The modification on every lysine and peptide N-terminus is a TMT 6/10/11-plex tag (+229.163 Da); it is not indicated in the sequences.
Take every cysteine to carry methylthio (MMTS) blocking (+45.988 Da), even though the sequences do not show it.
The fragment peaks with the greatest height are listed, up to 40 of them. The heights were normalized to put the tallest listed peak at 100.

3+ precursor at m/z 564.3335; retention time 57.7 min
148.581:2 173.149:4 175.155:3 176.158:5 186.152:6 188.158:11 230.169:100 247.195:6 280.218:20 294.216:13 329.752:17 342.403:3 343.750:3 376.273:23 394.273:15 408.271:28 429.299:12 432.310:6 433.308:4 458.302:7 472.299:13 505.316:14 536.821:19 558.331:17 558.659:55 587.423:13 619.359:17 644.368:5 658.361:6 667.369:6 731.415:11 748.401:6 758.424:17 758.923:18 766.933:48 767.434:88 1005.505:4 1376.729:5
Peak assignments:
y1 +K	376.273
y2 +E	505.316
y3 +N	619.359
y4 +E	748.401
y6 +EQ	1005.505
b1 +K	587.423
b1++	294.216
b2++ +V	343.750
b3++ +E	408.271
b4++ +Q	472.299
b5++ +E	536.821
b7++ +NE	658.361
precursor-H2O+++	558.331
precursor-NH3+++	558.659
intact tag	230.169
Interpretation: KVEQENEK
Probability: 99%
Monoisotopic mass: 1689.9870 Da
Precursor error: -4.9 ppm
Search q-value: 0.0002
Observed mass: 1689.979 Da

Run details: The study's record names Mus musculus and Rattus norvegicus. Proteins were proteolysed with trypsin. MS instrument: Q Exactive HF.